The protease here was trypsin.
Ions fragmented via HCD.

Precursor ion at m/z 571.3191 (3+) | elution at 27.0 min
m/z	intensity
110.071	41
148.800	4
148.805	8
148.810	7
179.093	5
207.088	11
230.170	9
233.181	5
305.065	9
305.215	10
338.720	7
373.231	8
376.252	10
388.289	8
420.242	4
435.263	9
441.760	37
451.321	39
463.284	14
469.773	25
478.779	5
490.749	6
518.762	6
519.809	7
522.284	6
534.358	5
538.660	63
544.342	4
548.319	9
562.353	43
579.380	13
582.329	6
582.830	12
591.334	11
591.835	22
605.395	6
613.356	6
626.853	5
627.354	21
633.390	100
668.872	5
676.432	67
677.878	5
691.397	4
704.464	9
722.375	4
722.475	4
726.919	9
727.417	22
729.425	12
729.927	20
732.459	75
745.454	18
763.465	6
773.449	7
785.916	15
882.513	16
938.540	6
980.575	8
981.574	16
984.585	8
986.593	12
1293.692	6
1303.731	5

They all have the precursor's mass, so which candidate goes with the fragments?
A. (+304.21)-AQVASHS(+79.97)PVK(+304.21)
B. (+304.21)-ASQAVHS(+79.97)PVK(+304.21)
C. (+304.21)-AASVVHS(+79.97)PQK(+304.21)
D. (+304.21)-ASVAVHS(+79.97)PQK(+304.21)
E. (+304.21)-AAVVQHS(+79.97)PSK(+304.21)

D; (+304.21)-ASVAVHS(+79.97)PQK(+304.21). The number of matched b and y ions is 2 for A, 4 for B, 10 for C, 12 for D and 2 for E.

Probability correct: 99%
Ion assignments: 633.390 -> b(4) | 732.459 -> b(5) | 676.432 -> y(3) | 538.660 -> precursor-H3PO4+++ | 562.353 -> b(3) | 110.071 -> Imm-H | 451.321 -> y(1) | 441.760 -> y(5)-H3PO4++ | 469.773 -> b(7)-H3PO4++ | 745.454 -> y(4)-H3PO4 | 882.513 -> y(5)-H3PO4 | 981.574 -> y(6)-H3PO4 | 463.284 -> b(2) | 579.380 -> y(2) | 376.252 -> b(1) | 305.215 -> intact tag | 704.464 -> a(5) | 435.263 -> b(6)++ | 305.065 -> int. HS(+79.97) | 373.231 -> y(4)-H3PO4++ | 338.720 -> y(3)++ | 605.395 -> a(4) | 582.329 -> b(9)-H3PO4++ | 938.540 -> b(7)-H3PO4 | 518.762 -> b(7)++ | 490.749 -> y(5)++ | 534.358 -> a(3) | 544.342 -> b(3)-H2O